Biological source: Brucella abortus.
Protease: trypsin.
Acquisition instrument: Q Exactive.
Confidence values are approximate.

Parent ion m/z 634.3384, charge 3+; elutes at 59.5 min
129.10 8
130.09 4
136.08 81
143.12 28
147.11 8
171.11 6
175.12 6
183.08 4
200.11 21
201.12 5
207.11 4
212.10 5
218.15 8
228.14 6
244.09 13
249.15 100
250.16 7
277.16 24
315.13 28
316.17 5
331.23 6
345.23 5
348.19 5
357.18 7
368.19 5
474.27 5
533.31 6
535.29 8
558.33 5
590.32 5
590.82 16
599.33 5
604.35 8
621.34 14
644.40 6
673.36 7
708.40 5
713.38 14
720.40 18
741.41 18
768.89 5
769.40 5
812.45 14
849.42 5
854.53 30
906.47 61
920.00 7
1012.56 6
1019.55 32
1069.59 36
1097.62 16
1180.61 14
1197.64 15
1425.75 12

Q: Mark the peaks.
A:
147.11  y(1) +K
218.15  y(2) +A
331.23  y(3) +L
533.31  y(5) +AM
604.35  y(6) +A
741.41  y(7) +H
812.45  y(8) +A
1012.56  y(10) +SL
1069.59  y(11) +G
535.29  y(11) 2+
1197.64  y(12) +Q
599.33  y(12) 2+
1425.75  y(14) +DI
713.38  y(14) 2+
277.16  b(2) +LY
348.19  b(3) +A
129.10  y(1)-H2O
130.09  y(1)-NH3
201.12  y(2)-NH3
1180.61  y(12)-NH3
590.32  y(12)-H2O 2+
590.82  y(12)-NH3 2+
768.89  y(15)-NH3 2+
244.09  internal QD
315.13  internal AQD
316.17  internal AML
357.18  internal QDI
136.08  imm(Y)
769.40  y(15)-NH3 2+ isotope

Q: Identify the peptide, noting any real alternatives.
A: LYAQDIQGSLAHAAMLAK
Match confidence: firm
Likely co-fragmented peptide: GIGGEPIIAELAK (2+, m/z 634.37): b(2) 171.11, b(3) 228.14, y(6) 644.40, y(8) 854.53, y(11) 1097.62